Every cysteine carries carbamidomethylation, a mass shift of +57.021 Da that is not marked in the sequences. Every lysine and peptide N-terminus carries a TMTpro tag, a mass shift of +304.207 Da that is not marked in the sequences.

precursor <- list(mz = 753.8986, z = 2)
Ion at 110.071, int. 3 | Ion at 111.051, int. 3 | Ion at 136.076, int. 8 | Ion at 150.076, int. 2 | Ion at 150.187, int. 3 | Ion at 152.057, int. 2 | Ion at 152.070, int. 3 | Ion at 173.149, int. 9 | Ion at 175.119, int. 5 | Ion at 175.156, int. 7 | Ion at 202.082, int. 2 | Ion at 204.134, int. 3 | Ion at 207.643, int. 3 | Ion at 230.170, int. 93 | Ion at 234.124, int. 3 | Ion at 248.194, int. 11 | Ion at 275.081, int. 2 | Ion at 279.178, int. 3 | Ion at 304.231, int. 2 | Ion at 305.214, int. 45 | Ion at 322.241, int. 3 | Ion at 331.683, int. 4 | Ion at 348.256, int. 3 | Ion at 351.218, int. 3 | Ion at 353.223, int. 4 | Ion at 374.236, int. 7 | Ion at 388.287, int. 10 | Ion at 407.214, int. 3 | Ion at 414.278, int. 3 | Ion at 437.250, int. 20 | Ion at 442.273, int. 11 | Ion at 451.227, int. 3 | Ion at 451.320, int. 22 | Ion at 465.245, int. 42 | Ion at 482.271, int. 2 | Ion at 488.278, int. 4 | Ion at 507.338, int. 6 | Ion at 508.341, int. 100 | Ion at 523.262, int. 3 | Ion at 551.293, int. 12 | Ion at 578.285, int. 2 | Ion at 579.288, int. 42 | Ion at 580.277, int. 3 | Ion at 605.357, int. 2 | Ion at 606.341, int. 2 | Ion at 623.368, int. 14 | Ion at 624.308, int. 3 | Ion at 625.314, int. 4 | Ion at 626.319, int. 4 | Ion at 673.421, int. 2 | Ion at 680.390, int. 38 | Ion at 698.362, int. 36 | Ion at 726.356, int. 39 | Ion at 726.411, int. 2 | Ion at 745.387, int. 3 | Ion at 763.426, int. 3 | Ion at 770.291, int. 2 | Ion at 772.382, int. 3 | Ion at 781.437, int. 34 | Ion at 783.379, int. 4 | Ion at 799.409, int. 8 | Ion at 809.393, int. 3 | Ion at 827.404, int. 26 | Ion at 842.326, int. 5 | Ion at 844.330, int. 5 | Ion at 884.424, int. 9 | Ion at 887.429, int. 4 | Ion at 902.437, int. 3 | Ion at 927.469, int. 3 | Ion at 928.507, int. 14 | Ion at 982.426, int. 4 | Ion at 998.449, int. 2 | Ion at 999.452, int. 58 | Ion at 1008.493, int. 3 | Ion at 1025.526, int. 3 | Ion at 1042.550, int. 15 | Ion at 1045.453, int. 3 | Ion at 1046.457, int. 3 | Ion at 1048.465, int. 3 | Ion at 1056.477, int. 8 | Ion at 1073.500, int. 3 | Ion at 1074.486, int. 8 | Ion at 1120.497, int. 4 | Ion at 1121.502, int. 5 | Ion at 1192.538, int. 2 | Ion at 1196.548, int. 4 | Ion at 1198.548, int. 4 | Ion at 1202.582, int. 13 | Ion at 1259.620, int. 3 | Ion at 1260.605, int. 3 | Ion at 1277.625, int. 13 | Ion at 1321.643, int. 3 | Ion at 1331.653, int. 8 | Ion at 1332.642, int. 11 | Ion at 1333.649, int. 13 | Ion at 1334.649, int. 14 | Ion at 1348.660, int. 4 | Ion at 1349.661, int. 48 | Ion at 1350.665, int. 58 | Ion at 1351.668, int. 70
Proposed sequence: CNFTGDGK, 99%
Chemical formula: C52[13C]14H105N13[15N]4O20S; Monoisotopic mass: 1505.7794 Da; Intensity explained: 51%; Backbone bonds with an ion: 7 of 7; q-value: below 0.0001; Order not shown by the fragments: none
Peak annotations:
305.214 → cleaved tag
437.250 → a1
451.320 → y1
465.245 → b1
508.341 → y2
551.293 → a2
579.288 → b2
605.357 → y3-18
606.341 → y3-17
623.368 → y3
680.390 → y4
698.362 → a3
726.356 → b3
745.387 → p-17^2
763.426 → y5-18
781.437 → y5
799.409 → a4
809.393 → b4-18
827.404 → b4
884.424 → b5
928.507 → y6
982.426 → b6-17
999.452 → b6
1025.526 → y7-17
1042.550 → y7
1056.477 → b7

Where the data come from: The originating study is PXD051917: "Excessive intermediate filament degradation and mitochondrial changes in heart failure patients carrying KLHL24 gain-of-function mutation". Sample species: Homo sapiens. Proteolysis was carried out with trypsin. The instrument in this experiment was Orbitrap Exploris 480; ions were fragmented by HCD.